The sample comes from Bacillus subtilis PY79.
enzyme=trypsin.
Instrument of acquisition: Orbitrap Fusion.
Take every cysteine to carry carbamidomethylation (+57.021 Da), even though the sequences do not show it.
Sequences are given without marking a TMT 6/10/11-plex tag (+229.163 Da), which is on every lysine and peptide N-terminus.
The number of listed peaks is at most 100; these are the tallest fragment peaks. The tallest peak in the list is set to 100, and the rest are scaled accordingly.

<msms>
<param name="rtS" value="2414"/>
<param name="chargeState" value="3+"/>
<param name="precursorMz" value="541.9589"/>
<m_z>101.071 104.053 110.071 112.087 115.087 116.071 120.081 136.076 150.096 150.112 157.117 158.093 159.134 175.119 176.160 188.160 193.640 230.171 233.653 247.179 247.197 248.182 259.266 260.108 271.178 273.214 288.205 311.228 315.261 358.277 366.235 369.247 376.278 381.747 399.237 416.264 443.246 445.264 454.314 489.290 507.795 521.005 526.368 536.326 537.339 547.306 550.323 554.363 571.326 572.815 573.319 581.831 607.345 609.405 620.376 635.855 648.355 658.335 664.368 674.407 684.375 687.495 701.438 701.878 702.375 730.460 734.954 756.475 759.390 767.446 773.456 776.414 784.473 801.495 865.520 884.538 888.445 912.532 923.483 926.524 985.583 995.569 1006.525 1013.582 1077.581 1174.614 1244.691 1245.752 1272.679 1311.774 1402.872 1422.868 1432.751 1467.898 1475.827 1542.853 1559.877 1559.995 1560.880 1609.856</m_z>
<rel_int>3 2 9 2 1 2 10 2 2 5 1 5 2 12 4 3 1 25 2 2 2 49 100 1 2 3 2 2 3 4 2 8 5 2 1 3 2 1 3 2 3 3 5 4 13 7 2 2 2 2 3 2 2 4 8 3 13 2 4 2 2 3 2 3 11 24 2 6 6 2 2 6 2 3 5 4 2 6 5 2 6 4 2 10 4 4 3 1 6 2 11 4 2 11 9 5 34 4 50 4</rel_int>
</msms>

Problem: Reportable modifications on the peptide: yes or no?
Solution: Affirmative: oxidation on M4.

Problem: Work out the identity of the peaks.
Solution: 175.119 = y1; 288.205 = y2; 416.264 = y3; 547.306 = y4; 648.355 = y5; 776.414 = y6; 923.483 = y7; 193.640 = b1++; 554.363 = b3; 1077.581 = b7; 158.093 = y1-NH3; 271.178 = y2-NH3; 399.237 = y3-NH3; 759.390 = y6-NH3; 1006.525 = y8-CH4SO; 1174.614 = y10-CH4SO; 233.653 = b2-NH3++; 537.339 = b3-NH3; 684.375 = b4-NH3; 784.473 = b5-CH4SO; 912.532 = b6-CH4SO; 1013.582 = b7-CH4SO; 1272.679 = b9-CH4SO; 1432.751 = b10-NH3; 358.277 = a1; 526.368 = a3; 101.071 = Imm-Q; 104.053 = Imm-M; 112.087 = Imm-R-NH3; 120.081 = Imm-F; 230.171 = cleaved tag

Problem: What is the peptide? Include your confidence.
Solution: RPAM(+15.99)FQTMQLR - 99%

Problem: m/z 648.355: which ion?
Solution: At m/z 648.355: y5, corresponding to the last 5 residues (TMQLR), charge 1+.

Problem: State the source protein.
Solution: Aspartate--tRNA(Asp/Asn) ligase (aspS, O32038), residues 137 to 147.

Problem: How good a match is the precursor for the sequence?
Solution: The computed m/z is 541.9602; the error is therefore -2.4 ppm.

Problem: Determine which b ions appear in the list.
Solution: b1, b3 and b7.